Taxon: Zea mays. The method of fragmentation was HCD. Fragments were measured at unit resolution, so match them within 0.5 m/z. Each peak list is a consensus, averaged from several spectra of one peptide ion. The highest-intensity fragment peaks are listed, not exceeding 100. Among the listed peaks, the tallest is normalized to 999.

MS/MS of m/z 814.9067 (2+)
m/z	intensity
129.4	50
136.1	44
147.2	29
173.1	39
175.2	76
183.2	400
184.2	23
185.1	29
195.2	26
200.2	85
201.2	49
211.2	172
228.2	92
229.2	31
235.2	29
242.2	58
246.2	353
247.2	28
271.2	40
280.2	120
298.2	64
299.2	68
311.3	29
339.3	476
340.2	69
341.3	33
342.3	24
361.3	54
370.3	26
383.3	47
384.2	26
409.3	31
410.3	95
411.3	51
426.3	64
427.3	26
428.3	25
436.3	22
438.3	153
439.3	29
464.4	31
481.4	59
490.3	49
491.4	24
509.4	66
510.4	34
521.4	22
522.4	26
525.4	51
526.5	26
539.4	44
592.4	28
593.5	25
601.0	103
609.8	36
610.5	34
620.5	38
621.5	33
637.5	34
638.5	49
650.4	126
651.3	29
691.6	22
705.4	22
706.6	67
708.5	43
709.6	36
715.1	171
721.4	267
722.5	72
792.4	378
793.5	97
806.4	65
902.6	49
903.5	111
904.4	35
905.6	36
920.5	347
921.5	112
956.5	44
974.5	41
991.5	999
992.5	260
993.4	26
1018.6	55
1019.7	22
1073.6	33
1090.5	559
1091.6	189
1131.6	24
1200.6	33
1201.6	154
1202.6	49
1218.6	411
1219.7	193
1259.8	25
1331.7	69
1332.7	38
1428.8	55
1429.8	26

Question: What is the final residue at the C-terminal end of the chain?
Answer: R, that is, arginine.

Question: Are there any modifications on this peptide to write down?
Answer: Yes. Modification(s): carbamidomethylation on C11.

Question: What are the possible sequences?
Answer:
1. LSPIQVAQAAC(cam)EDAR - 99%

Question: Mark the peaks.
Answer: 173.1 -> a2; 175.2 -> y1; 183.2 -> b2-H2O; 228.2 -> y2-H2O; 246.2 -> y2; 280.2 -> b3-H2O; 298.2 -> b3; 361.3 -> y3; 383.3 -> a4; 490.3 -> y4; 521.4 -> b5-H2O; 522.4 -> b5-NH3; 539.4 -> b5; 601.0 -> y11-H2O(2+); 610.5 -> a6; 620.5 -> b6-H2O; 638.5 -> b6; 650.4 -> y5; 651.3 -> y5 isotope; 691.6 -> b7-H2O; 715.1 -> y13(2+); 721.4 -> y6; 722.5 -> y6 isotope; 792.4 -> y7; 793.5 -> y7 isotope; 903.5 -> y8-NH3; 904.4 -> y8-NH3 isotope; 920.5 -> y8; 921.5 -> y8 isotope; 974.5 -> y9-NH3; 991.5 -> y9; 992.5 -> y9 isotope; 1073.6 -> y10-NH3; 1090.5 -> y10; 1091.6 -> y10 isotope; 1200.6 -> y11-H2O; 1201.6 -> y11-NH3; 1202.6 -> y11-NH3 isotope; 1218.6 -> y11; 1219.7 -> y11 isotope; 1331.7 -> y12; 1332.7 -> y12 isotope; 1428.8 -> y13; 1429.8 -> y13 isotope

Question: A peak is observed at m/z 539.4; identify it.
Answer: m/z 539.4 represents b5, namely the first 5 residues (LSPIQ), charge 1+.

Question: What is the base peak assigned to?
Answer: m/z 991.5: y9, the last 9 residues (AQAACEDAR), charge 1+.

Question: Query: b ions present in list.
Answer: b3, b5 and b6.

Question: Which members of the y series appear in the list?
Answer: y1, y2, y3, y4, y5, y6, y7, y8, y9, y10, y11, y12 and y13.